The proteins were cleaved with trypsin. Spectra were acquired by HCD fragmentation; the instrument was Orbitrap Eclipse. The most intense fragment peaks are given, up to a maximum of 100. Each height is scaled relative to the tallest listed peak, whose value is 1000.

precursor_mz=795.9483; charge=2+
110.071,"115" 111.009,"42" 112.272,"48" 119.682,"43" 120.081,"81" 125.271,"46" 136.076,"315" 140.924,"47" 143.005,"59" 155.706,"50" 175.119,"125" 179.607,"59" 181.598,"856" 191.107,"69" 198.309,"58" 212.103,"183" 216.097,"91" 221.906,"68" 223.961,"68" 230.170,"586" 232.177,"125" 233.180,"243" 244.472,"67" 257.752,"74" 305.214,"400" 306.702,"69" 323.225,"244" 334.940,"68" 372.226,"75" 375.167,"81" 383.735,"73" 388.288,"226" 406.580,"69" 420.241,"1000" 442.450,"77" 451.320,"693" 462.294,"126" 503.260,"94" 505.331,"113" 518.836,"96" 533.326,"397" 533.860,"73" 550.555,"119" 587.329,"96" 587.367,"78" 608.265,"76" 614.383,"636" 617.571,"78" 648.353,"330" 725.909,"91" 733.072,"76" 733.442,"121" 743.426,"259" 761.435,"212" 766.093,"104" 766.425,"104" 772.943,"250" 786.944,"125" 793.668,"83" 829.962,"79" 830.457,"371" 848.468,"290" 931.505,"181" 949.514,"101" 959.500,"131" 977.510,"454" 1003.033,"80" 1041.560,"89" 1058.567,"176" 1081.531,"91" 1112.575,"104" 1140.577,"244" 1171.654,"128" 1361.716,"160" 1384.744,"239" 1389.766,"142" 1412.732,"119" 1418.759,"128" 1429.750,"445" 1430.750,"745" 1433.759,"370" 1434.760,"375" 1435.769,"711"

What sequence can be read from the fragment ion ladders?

For the precursor at m/z 795.9483 in charge state 2+, the neutral mass is 1589.882 Da.

y series, C-terminal end first, starting from the mass of water plus a proton (19.018):
y1 451.320: +432.302 = K(+304.21)
y2 614.383: +163.063 = Y
y3 743.426: +129.043 = E
y4 830.457: +87.031 = S
y6 1058.567: +228.110 = a gap, perhaps D + L/I, or E + V, or M + P
y7 1171.654: +113.087 = L/I
From the last y ion to the intact peptide (MH+): 419.24 = D with the terminal +304.21

Stepping through the b ions from the N-terminus, beginning from a proton (1.007):
b1 420.241: +419.234 = D with the terminal +304.21
b2 533.326: +113.085 = L/I
b3 648.353: +115.027 = a gap consistent with D
b4 761.435: +113.082 = L/I
b5 848.468: +87.033 = S
b6 977.510: +129.042 = E
b7 1140.577: +163.067 = Y
The gap from the last b ion to the whole peptide (MH+, less water) is 432.30, which corresponds to K(+304.21)

Partial sequence: [TMTpro]-DL[115.027 Da]LSEYK[TMTpro]. L stands for leucine or isoleucine, which have the same mass.

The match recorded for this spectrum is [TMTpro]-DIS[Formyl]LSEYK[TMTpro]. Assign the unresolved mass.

115.027 Da is S[Formyl], whose residues add up to 115.027.
Total: 1589.880 Da calculated, 1589.882 Da from the precursor.

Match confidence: 0.90
Explained peaks: 451.320 (y1); 614.383 (y2); 743.426 (y3); 830.457 (y4); 1058.567 (y6); 1171.654 (y7); 420.241 (b1); 533.326 (b2); 648.353 (b3); 761.435 (b4); 848.468 (b5); 977.510 (b6); 1140.577 (b7); 959.500 (b6-H2O); 505.331 (a2); 733.442 (a4); 949.514 (a6); 1112.575 (a7); 786.944 (p-H2O^2+); 136.076 (Y immonium); 305.214 (tag ion)